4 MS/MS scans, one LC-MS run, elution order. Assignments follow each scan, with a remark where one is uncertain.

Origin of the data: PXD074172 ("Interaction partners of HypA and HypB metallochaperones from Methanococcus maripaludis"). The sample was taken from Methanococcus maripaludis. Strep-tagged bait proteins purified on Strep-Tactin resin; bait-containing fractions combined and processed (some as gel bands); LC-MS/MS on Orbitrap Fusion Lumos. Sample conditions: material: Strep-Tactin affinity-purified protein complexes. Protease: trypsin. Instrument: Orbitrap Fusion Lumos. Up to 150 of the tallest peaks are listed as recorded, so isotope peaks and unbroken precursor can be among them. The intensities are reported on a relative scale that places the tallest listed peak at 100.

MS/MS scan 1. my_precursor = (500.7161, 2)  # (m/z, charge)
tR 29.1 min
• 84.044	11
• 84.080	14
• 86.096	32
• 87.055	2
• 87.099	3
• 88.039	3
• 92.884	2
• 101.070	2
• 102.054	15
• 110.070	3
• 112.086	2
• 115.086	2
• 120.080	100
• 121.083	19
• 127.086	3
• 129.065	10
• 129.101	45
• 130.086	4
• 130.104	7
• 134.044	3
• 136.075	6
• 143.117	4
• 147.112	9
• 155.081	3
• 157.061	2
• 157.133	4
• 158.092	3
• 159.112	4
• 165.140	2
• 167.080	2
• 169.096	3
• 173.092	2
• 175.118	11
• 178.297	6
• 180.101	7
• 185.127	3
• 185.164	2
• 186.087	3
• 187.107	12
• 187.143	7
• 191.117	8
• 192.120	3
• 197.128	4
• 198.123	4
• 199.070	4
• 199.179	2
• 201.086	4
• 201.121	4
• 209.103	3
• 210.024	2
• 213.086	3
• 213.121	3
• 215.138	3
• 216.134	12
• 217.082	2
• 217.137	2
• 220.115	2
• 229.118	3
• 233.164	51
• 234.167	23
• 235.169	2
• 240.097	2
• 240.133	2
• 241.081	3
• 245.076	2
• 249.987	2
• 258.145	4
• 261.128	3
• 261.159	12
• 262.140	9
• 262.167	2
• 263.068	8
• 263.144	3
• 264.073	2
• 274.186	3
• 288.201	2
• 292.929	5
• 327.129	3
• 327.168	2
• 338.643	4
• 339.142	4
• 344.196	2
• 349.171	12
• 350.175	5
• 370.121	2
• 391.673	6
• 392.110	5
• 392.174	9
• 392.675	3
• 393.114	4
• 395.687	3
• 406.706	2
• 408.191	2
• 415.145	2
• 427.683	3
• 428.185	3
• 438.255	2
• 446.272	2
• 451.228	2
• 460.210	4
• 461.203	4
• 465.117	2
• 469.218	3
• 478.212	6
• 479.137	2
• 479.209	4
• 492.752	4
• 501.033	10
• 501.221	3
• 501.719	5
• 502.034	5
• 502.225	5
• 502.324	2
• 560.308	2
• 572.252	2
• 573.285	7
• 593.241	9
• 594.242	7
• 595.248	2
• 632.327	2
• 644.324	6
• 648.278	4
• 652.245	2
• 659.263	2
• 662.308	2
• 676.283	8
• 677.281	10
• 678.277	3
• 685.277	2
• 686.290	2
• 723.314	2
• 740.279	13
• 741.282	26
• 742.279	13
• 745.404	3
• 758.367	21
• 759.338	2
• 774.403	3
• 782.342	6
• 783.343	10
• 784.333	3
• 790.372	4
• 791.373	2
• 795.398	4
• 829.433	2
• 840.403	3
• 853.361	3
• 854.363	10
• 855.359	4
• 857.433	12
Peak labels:
m/z 134.044: y1
m/z 262.140: y2
m/z 349.171: y3
m/z 478.212: y4
m/z 593.241: y5
m/z 740.279: y6
m/z 853.361: y7
m/z 261.159: b2
m/z 408.191: b3
m/z 460.210: y4-18
m/z 344.196: b3-64
m/z 233.164: a2
m/z 392.110: internal-M(+15.99)DE
m/z 84.044: imm. E-18
m/z 84.080: imm. K-17
m/z 86.096: imm. L/I
m/z 88.039: imm. D
m/z 102.054: imm. E
m/z 120.080: imm. F
m/z 87.099: imm. L/I iso1
m/z 121.083: imm. F iso1
m/z 263.144: y2 iso1
m/z 350.175: y3 iso1
m/z 594.242: y5 iso1
m/z 595.248: y5 iso2
Candidate sequences:
#1 FLM(+15.99)DESKD | 95%

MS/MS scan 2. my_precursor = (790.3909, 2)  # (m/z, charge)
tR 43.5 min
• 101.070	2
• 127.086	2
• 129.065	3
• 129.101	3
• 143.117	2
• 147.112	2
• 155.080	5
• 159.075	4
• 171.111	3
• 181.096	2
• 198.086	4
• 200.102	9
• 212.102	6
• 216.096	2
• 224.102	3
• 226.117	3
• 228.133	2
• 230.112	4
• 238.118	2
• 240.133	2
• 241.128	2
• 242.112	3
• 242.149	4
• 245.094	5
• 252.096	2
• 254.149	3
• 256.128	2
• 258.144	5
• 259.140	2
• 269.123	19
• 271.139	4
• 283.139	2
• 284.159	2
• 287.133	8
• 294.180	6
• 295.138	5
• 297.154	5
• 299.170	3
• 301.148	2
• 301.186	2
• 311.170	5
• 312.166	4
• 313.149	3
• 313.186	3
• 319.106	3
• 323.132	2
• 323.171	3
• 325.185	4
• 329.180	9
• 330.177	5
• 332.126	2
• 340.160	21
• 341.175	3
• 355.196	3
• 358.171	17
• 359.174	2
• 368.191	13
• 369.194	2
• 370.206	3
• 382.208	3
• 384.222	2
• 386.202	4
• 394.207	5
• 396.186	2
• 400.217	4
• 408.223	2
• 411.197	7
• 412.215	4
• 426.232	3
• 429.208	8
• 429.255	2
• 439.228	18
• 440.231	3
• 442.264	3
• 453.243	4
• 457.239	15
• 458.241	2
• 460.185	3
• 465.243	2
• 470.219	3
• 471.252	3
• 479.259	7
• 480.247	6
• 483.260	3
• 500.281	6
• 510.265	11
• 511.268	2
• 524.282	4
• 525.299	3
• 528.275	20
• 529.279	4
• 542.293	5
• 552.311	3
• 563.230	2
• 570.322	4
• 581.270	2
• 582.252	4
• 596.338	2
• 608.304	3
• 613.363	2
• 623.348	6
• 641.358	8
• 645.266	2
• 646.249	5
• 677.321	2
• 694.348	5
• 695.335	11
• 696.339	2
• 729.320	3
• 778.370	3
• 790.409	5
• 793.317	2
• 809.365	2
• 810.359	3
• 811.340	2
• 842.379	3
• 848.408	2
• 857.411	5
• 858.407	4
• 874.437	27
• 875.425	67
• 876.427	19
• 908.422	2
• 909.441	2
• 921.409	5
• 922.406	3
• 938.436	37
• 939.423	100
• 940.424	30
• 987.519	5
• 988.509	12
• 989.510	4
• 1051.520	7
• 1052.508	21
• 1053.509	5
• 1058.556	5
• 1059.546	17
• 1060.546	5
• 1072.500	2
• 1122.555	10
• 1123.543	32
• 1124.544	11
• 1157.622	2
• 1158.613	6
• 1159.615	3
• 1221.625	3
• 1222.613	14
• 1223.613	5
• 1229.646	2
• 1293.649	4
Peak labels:
m/z 147.112: y1
m/z 294.180: y2
m/z 479.259: y4
m/z 608.304: y5
m/z 695.335: y6
m/z 842.379: y7
m/z 939.423: y8
m/z 470.219: y8^2
m/z 1052.508: y9
m/z 1123.543: y10
m/z 1222.613: y11
m/z 1293.649: y12
m/z 129.065: b2
m/z 200.102: b3
m/z 287.133: b4
m/z 358.171: b5
m/z 457.239: b6
m/z 528.275: b7
m/z 641.358: b8
m/z 129.101: y1-18
m/z 677.321: y6-18
m/z 778.370: y7-64
m/z 875.425: y8-64
m/z 921.409: y8-18
m/z 988.509: y9-64
m/z 1059.546: y10-64
m/z 1158.613: y11-64
m/z 1229.646: y12-64
m/z 269.123: b4-18
m/z 340.160: b5-18
m/z 439.228: b6-18
m/z 510.265: b7-18
m/z 623.348: b8-18
m/z 101.070: a2
m/z 259.140: a4
m/z 330.177: a5
m/z 500.281: a7
m/z 613.363: a8
m/z 143.117: internal-AV-28
m/z 159.075: internal-AS
m/z 171.111: internal-AV
m/z 212.102: internal-AAS-18
m/z 230.112: internal-AAS
m/z 240.133: internal-SAV-18
m/z 242.149: internal-AVA
m/z 245.094: internal-PM(+15.99)
m/z 258.144: internal-SAV
m/z 301.148: internal-AASA
m/z 329.180: internal-ASAV
m/z 332.126: internal-PM(+15.99)S
m/z 646.249: internal-PM(+15.99)SQ(+0.98)GQ
m/z 359.174: b5 iso1
m/z 440.231: b6-18 iso1
m/z 458.241: b6 iso1
m/z 511.268: b7-18 iso1
m/z 529.279: b7 iso1
m/z 696.339: y6 iso1
m/z 876.427: y8-64 iso1
m/z 922.406: y8-18 iso1
m/z 940.424: y8 iso1
m/z 989.510: y9-64 iso1
m/z 1053.509: y9 iso1
m/z 1060.546: y10-64 iso1
m/z 1124.544: y10 iso1
m/z 1159.615: y11-64 iso1
m/z 1223.613: y11 iso1
Candidate sequences:
#1 GAASAVAIPM(+15.99)SQ(+0.98)GQFK | 70%
#2 GAASAVAIPM(+15.99)SQGQ(+0.98)FK | 25%
Same sequence; the site is what is uncertain.

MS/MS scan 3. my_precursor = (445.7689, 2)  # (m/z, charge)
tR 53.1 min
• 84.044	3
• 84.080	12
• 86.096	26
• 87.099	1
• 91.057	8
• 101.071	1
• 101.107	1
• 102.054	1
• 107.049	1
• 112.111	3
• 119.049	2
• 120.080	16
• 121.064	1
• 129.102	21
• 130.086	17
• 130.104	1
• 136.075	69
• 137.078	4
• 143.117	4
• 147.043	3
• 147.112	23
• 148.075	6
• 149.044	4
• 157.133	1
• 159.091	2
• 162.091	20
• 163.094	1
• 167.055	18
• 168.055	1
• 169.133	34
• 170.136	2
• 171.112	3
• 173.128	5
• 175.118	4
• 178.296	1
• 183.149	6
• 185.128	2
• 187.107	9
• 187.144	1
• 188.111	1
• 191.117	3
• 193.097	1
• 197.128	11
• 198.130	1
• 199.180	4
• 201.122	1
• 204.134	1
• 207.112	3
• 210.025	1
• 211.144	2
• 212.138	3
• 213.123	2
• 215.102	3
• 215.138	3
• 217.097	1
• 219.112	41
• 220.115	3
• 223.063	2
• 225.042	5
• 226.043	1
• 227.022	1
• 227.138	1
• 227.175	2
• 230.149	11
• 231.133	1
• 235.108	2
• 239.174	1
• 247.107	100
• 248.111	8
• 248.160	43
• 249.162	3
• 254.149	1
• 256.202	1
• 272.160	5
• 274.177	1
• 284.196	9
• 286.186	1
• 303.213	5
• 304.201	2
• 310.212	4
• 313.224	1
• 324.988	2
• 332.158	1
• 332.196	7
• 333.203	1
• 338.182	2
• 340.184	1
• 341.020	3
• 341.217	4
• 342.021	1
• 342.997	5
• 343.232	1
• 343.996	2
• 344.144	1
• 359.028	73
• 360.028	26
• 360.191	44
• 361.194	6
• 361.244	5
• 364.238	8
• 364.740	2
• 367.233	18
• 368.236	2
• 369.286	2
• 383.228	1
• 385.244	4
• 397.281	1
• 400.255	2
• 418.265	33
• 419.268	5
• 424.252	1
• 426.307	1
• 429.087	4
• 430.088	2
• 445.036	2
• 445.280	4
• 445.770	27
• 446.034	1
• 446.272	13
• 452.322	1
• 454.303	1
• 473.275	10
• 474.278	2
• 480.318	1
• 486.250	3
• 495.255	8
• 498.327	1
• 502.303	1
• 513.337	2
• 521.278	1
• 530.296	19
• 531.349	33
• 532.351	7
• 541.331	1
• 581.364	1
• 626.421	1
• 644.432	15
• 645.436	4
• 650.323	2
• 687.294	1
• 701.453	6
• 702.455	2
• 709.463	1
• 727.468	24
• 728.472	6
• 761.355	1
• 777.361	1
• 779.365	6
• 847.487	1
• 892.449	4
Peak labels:
m/z 147.112: y1
m/z 248.160: y2
m/z 361.244: y3
m/z 418.265: y4
m/z 531.349: y5
m/z 644.432: y6
m/z 701.453: y7
m/z 247.107: b2
m/z 360.191: b3
m/z 473.275: b4
m/z 530.296: b5
m/z 129.102: y1-18
m/z 130.086: y1-17
m/z 230.149: y2-18
m/z 231.133: y2-17
m/z 343.232: y3-18
m/z 400.255: y4-18
m/z 201.122: y4-17^2
m/z 513.337: y5-18
m/z 626.421: y6-18
m/z 162.091: a1
m/z 219.112: a2
m/z 332.196: a3
m/z 445.280: a4
m/z 502.303: a5
m/z 445.770: prec^2
m/z 143.117: internal-GL-28
m/z 171.112: internal-GL
m/z 187.144: internal-IT-28
m/z 197.128: internal-IT-18
m/z 199.180: internal-LL-28
m/z 215.138: internal-IT
m/z 227.175: internal-LL
m/z 254.149: internal-GIT-18
m/z 272.160: internal-GIT
m/z 284.196: internal-GLL
m/z 341.217: internal-GLLG
m/z 385.244: internal-LGIT
m/z 397.281: internal-LLGI
m/z 84.080: imm. K-17
m/z 86.096: imm. L/I
m/z 101.107: imm. K
m/z 136.075: imm. Y
m/z 87.099: imm. L/I iso1
m/z 130.104: y1-18 iso1
m/z 137.078: imm. Y iso1
m/z 163.094: a1 iso1
m/z 198.130: internal-IT-18 iso1
m/z 220.115: a2 iso1
m/z 248.111: b2 iso1
m/z 249.162: y2 iso1
m/z 333.203: a3 iso1
m/z 361.194: b3 iso1
m/z 419.268: y4 iso1
m/z 446.272: prec^2 iso1
m/z 474.278: b4 iso1
m/z 532.351: y5 iso1
m/z 645.436: y6 iso1
m/z 702.455: y7 iso1
Candidate sequences:
#1 (+26.02)-YGLLGITK | 45%
#2 (+26.02)-YGLIGITK | 45%
The I/L forms fit the peaks equally well.

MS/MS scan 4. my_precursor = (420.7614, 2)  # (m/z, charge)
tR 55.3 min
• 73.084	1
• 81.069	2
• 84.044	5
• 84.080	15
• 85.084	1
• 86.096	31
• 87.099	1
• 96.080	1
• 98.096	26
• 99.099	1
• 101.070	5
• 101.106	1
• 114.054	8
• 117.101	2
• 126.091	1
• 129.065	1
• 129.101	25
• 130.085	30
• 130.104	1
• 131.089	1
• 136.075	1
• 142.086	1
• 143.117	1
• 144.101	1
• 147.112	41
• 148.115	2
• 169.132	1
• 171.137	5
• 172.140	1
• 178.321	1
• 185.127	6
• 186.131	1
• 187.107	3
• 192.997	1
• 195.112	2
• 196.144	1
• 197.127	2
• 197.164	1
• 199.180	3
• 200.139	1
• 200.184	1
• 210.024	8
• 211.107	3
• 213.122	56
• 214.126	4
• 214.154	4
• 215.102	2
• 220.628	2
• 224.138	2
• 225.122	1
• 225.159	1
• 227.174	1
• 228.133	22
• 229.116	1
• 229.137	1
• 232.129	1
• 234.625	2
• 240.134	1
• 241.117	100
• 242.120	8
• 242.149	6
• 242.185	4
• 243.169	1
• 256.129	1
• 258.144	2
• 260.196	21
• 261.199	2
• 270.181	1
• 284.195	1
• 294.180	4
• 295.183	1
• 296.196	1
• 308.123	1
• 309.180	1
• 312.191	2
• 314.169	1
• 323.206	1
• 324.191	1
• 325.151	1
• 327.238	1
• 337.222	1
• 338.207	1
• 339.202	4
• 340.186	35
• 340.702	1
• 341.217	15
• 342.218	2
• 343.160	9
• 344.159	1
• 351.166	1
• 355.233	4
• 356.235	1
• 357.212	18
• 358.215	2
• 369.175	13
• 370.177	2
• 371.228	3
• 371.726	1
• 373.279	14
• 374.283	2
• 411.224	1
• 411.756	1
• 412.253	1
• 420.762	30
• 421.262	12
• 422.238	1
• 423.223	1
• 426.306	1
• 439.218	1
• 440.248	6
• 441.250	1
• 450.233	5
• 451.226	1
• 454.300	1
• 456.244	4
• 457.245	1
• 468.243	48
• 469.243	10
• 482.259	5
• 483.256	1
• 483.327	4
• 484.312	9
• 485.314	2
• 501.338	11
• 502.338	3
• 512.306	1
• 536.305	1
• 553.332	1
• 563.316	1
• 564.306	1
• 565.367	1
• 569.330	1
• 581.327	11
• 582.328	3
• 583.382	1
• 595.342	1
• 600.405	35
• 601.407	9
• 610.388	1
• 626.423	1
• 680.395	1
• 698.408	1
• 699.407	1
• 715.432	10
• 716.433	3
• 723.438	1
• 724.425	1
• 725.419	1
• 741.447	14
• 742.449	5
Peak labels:
m/z 147.112: y1
m/z 260.196: y2
m/z 373.279: y3
m/z 501.338: y4
m/z 600.405: y5
m/z 715.432: y6
m/z 126.091: b1
m/z 241.117: b2
m/z 340.186: b3
m/z 468.243: b4
m/z 581.327: b5
m/z 129.101: y1-18
m/z 130.085: y1-17
m/z 242.185: y2-18
m/z 243.169: y2-17
m/z 483.327: y4-18
m/z 484.312: y4-17
m/z 583.382: y5-17
m/z 698.408: y6-17
m/z 450.233: b4-18
m/z 563.316: b5-18
m/z 564.306: b5-17
m/z 98.096: a1
m/z 213.122: a2
m/z 312.191: a3
m/z 440.248: a4
m/z 553.332: a5
m/z 411.756: prec-18^2
m/z 412.253: prec-17^2
m/z 420.762: prec^2
m/z 187.107: internal-DV-28
m/z 199.180: internal-LL-28
m/z 200.139: internal-VQ-28
m/z 214.154: internal-QL-28
m/z 215.102: internal-DV
m/z 227.174: internal-LL
m/z 228.133: internal-VQ
m/z 242.149: internal-QL
m/z 341.217: internal-VQL
m/z 343.160: internal-DVQ
m/z 355.233: internal-QLL
m/z 454.300: internal-VQLL
m/z 456.244: internal-DVQL
m/z 84.044: imm. Q-17
m/z 84.080: imm. K-17
m/z 86.096: imm. L/I
m/z 101.070: imm. Q
m/z 101.106: imm. K
m/z 85.084: imm. K-17 iso1
m/z 87.099: imm. L/I iso1
m/z 99.099: a1 iso1
m/z 130.104: y1-18 iso1
m/z 131.089: y1-17 iso1
m/z 148.115: y1 iso1
m/z 200.184: internal-LL-28 iso1
m/z 214.126: a2 iso1
m/z 229.137: internal-VQ iso1
m/z 242.120: b2 iso1
m/z 261.199: y2 iso1
m/z 342.218: internal-VQL iso1
m/z 356.235: internal-QLL iso1
m/z 374.283: y3 iso1
m/z 421.262: prec^2 iso1
m/z 441.250: a4 iso1
m/z 457.245: internal-DVQL iso1
m/z 469.243: b4 iso1
m/z 485.314: y4-17 iso1
m/z 502.338: y4 iso1
m/z 582.328: b5 iso1
m/z 601.407: y5 iso1
m/z 699.407: y6-17 iso1
m/z 716.433: y6 iso1
Candidate sequences:
#1 (+26.02)-VDVQLLK | 90%